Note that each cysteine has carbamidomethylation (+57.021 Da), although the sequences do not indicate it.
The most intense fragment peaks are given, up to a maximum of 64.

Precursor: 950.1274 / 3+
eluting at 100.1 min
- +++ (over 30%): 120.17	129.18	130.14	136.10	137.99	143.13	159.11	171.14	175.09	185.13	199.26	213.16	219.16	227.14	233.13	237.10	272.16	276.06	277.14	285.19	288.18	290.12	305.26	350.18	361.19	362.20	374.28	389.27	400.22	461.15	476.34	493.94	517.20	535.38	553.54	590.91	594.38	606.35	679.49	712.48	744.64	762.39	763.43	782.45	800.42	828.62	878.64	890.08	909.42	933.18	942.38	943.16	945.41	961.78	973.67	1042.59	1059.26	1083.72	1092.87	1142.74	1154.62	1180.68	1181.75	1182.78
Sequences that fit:
1. AM(+15.99)GIEYDAVGGLTMGADPLAHGVAMVTGK 0.90
Elemental formula: C122H198N32O40S3
Monoisotopic mass: 2847.3605 Da
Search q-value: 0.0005
Fragment matches: 129.18 = y1-H2O; 136.10 = imm Y; 219.16 = b2; 276.06 = b3; 305.26 = y3; 389.27 = b4; 535.38 = y5; 606.35 = y6; 712.48 = y15++; 762.39 = y8; 828.62 = y17++; 942.38 = y20++; 1083.72 = y11; 1180.68 = y12

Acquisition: Species sampled: Mycolicibacterium smegmatis. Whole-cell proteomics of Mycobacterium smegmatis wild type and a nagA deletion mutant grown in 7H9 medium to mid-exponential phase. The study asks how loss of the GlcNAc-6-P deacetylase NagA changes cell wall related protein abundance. Cleavage enzyme: trypsin. Instrument used: Orbitrap Fusion. Expect fragment mass errors of up to 0.5 m/z.